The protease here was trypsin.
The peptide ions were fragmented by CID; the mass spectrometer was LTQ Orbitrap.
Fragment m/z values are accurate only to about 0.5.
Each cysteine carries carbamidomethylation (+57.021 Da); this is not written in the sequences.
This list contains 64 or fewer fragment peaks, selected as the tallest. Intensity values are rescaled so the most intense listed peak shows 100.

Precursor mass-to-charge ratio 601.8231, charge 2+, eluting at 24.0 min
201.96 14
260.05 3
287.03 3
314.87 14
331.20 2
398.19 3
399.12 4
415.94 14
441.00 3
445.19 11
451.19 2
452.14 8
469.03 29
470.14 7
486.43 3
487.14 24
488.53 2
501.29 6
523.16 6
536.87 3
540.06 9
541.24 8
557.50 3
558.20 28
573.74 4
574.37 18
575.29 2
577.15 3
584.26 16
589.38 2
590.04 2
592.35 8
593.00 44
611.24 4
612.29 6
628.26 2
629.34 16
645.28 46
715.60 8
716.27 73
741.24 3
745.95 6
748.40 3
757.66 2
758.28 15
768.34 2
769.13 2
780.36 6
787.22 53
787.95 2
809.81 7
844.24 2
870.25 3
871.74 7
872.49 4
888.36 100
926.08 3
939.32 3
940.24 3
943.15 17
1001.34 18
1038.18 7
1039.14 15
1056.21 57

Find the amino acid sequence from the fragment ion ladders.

A neutral mass of 1201.632 Da follows from the precursor at m/z 601.8231 with charge 2+.

y ions in order from the C-terminus, measured from water plus a proton (19.018):
y2 260.05: +241.03 = a gap that may be K/Q + L/I (this step gives no order)
y3 331.20: +71.15 = A
y4 445.19: +113.99 = N
y5 574.37: +129.18 = E
y6 645.28: +70.91 = A
y7 716.27: +70.99 = A
y8 787.22: +70.95 = A
y9 888.36: +101.14 = T
y10 1001.34: +112.98 = L/I
Going from the last y ion to the whole peptide (MH+): 201.30 = a gap that may be N + S (this step gives no order)

b ions in order from the N-terminus, measured from a proton (1.007):
b2 201.96: +200.95 = a gap that may be N + S (this step gives no order)
b3 314.87: +112.91 = L/I
b4 415.94: +101.07 = T
b5 487.14: +71.20 = A
b6 558.20: +71.06 = A
b7 629.34: +71.14 = A
b8 758.28: +128.94 = E
b9 872.49: +114.21 = N
b10 943.15: +70.66 = A
b11 1056.21: +113.06 = L/I
From the final b ion to the full peptide (MH+, water subtracted): 128.42 = K/Q

So far the sequence reads {200.95}LTAAAENAL(K/Q), with masses in place of the unread parts. Mass does not tell L from I, so L stands for either.

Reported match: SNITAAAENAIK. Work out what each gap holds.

The gap of 200.95 is SN, calculated 201.075.
Total: 1201.630 Da calculated, 1201.632 Da from the precursor.

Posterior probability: 0.99
Ions assigned:
201.96 → b2
260.05 → y2
287.03 → a3
314.87 → b3
331.20 → y3
398.19 → b4-H2O
399.12 → b4-NH3
415.94 → b4
445.19 → y4
469.03 → b5-H2O
487.14 → b5
501.29 → y10^2
540.06 → b6-H2O
558.20 → b6
574.37 → y5
575.29 → y5 M+1
593.00 → precursor-H2O^2
611.24 → b7-H2O
612.29 → b7-NH3
628.26 → y6-NH3
629.34 → b7
645.28 → y6
716.27 → y7
741.24 → b8-NH3
758.28 → b8
787.22 → y8
872.49 → b9
888.36 → y9
943.15 → b10
1001.34 → y10
1056.21 → b11